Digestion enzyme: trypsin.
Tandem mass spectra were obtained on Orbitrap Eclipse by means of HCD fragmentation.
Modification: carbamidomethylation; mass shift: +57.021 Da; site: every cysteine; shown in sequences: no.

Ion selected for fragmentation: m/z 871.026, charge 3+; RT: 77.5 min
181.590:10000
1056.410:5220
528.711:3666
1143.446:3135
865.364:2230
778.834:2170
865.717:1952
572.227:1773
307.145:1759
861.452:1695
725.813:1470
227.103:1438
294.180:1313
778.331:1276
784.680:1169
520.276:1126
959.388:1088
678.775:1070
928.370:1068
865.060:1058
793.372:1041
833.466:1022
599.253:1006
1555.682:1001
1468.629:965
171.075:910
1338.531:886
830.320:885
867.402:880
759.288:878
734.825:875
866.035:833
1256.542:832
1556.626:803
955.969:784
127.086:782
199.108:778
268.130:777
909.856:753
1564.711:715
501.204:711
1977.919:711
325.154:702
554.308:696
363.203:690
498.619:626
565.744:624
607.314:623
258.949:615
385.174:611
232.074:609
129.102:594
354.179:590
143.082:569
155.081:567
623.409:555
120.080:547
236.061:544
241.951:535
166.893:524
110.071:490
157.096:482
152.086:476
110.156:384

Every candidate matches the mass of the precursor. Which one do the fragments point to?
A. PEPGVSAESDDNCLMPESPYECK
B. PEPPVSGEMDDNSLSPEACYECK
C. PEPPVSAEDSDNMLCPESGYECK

Option B: PEPPVSGEMDDNSLSPEACYECK.

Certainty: 99%
Annotation: [(307.145, "y2 +CK"), (599.253, "y4 +YE"), (759.288, "y5 +C"), (830.320, "y6 +A"), (1056.410, "y8 +PE"), (528.711, "y8++"), (1143.446, "y9 +S"), (572.227, "y9++"), (1256.542, "y10 +L"), (909.856, "y15++"), (227.103, "b2 +PE"), (520.276, "b5 +PPV"), (607.314, "b6 +S"), (793.372, "b8 +GE"), (1468.629, "b14"), (1555.682, "b15 +S"), (129.102, "y1-H2O"), (1338.531, "b13-NH3"), (199.108, "a2"), (865.364, "p-NH3+++"), (294.180, "internal-PPV"), (385.174, "internal-SPEA")]